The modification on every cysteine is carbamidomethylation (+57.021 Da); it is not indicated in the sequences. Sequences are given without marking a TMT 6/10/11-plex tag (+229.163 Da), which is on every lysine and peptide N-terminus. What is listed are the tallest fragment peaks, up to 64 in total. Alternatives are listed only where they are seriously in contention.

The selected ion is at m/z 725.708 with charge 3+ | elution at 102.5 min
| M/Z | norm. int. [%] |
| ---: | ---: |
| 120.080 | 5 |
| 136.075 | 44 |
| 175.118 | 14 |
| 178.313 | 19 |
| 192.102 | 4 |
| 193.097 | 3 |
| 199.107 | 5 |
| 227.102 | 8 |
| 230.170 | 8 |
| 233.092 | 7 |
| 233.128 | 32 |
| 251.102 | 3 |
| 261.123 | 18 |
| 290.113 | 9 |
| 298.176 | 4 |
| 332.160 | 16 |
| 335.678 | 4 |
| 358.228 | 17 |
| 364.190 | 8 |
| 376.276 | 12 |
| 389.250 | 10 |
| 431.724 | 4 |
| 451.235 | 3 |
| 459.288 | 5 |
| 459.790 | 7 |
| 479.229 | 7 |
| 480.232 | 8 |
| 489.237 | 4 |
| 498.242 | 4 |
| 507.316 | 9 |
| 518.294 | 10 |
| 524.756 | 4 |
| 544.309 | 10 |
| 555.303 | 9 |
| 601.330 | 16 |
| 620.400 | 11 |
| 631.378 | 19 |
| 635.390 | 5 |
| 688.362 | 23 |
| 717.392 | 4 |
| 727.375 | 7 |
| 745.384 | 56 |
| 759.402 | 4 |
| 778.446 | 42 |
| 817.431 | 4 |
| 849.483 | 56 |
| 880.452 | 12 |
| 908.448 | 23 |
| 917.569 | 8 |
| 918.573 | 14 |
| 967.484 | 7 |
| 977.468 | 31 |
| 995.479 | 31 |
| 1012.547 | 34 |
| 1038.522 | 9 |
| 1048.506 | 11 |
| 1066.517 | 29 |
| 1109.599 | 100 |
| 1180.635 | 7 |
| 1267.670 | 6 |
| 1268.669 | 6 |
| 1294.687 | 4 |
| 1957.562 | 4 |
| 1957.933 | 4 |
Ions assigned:
* 175.12 = y1 +R
* 389.25 = y3 +TL
* 518.29 = y4 +E
* 631.38 = y5 +I
* 778.45 = y6 +F
* 849.48 = y7 +A
* 1012.55 = y8 +Y
* 1109.60 = y9 +P
* 555.30 = y9++
* 1180.64 = y10 +A
* 1267.67 = y11 +S
* 358.23 = b1 +Q
* 544.31 = b2 +W
* 601.33 = b3 +G
* 688.36 = b4 +S
* 745.38 = b5 +G
* 908.45 = b6 +Y
* 995.48 = b7 +S
* 1066.52 = b8 +A
* 727.38 = b5-H2O
* 977.47 = b7-H2O
* 1048.51 = b8-H2O
* 717.39 = a5
* 880.45 = a6
* 967.48 = a7
* 1038.52 = a8
* 233.09 = internal YS-H2O
* 233.13 = internal PY-CO
* 251.10 = internal YS
* 261.12 = internal PY
* 332.16 = internal APY
* 479.23 = internal PYAF
* 120.08 = imm(F)
* 136.08 = imm(Y)
* 230.17 = tag ion
* 1268.67 = y11 13C
Assignment: QWGSGYSAPYAFIETLR, probability 99%
PTMs: only the fixed ones | Formula: C99[13C]4H148N23[15N]O28 | Calculated mass: 2174.0999 Da | Matched intensity: 80% | Backbone bonds with an ion: 15 of 16 | Protein: CBS domain-containing protein CBSCBSPB3 (CBSCBSPB3, Q9LF97) | Location: 207-223 | Protein's organism: Arabidopsis thaliana | Measured neutral mass: 2174.102 Da | Order not shown by the fragments: T15-L16

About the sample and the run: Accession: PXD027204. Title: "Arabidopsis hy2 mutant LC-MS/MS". Organism: Arabidopsis thaliana. Sample details: strain: Col-4; material: seedlings; genotype: wild type; medium: half-strength Murashige and Skoog, 1% sucrose, agar; fraction: 5. Digestion enzyme: trypsin. The spectra come from Orbitrap Fusion Lumos, and fragmentation was by HCD.